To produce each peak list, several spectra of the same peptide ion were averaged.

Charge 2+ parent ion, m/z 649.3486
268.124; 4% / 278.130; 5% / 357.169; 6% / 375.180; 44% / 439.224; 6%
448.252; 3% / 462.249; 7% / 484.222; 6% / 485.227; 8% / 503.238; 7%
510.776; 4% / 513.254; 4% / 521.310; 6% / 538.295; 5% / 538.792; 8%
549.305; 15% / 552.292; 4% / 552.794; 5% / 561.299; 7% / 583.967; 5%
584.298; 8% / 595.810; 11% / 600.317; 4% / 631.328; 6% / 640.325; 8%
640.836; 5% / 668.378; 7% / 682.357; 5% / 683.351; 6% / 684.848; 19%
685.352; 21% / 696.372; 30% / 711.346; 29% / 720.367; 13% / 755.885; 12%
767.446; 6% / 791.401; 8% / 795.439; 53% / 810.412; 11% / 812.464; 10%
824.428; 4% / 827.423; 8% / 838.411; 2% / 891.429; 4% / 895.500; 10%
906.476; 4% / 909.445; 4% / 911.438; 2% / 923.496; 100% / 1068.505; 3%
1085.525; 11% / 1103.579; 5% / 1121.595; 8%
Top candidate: IVAQHFVQPTSA - confident
Molecular formula: C59H92N16O17
Intensity explained: 63%
Stretches of unproven order: I1-V2, A3-H5, S11-A12
Labelled peaks: 278.13 = y3, 357.17 = y4-H2O, 375.18 = y4, 462.25 = b8 2+, 484.22 = internal-AQHF, 485.23 = y5-H2O, 503.24 = y5, 510.78 = b9 2+, 521.31 = a5, 549.31 = b5, 552.29 = b10-H2O 2+, 552.79 = b10-H2O 2+ iso1, 561.30 = b10 2+, 584.30 = y6-H2O, 595.81 = b11-H2O 2+, 668.38 = a6, 696.37 = b6, 767.45 = a7, 795.44 = b7, 895.50 = a8, 906.48 = b8-NH3, 923.50 = b8, 1085.53 = y10, 1103.58 = b10-H2O, 1121.60 = b10

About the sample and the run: The sample was sourced from Zea mays. For these spectra the fragmentation method was CID.